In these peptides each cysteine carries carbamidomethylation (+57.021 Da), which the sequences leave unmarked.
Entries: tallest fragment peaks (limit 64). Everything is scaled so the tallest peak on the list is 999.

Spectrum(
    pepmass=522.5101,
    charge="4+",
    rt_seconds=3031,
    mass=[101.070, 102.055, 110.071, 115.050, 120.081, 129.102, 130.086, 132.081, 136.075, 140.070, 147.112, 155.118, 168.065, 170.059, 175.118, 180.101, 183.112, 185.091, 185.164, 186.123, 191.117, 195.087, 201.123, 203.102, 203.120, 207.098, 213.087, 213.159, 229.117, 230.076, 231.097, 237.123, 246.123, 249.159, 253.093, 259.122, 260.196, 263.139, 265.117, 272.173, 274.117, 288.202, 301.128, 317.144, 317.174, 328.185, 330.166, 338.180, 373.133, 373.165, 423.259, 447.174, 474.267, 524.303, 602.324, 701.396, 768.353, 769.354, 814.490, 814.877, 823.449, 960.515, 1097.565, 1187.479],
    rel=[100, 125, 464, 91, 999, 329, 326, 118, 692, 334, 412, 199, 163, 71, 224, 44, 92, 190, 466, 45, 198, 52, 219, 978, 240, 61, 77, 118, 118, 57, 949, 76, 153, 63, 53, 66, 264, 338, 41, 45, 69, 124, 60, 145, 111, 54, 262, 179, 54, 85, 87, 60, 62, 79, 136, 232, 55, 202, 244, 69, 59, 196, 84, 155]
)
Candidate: TEVIDNGGFGHHDLATYLK
Probability correct: 99%
PTMs: none | Chemical formula: C93H139N25O30 | Mass error: -0.3 ppm | Share of listed intensity explained: 63% | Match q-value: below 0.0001
Ion assignments: y1 at 147.112, y2 at 260.196, y3 at 423.259, y4 at 524.303, y7 at 823.449, y8 at 960.515, y9 at 1097.565, b2 at 231.097, b3 at 330.166, y1-18 at 129.102, y1-17 at 130.086, b2-18 at 213.087, b8-18 at 768.353, a2 at 203.102, internal-GG at 115.050, internal-VI-28 at 185.164, internal-GH at 195.087, internal-EV-28 at 201.123, internal-VI at 213.159, internal-EV at 229.117, internal-DN at 230.076, internal-TY-28 at 237.123, internal-HD at 253.093, internal-TY at 265.117, internal-VID at 328.185, internal-GHHD at 447.174, imm E at 102.055, imm H at 110.071, imm F at 120.081, imm Y at 136.075

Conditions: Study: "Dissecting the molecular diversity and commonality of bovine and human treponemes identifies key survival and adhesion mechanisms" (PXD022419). Conditions of this sample: material: cell pellet. Digest: trypsin. Which instrument? Q Exactive.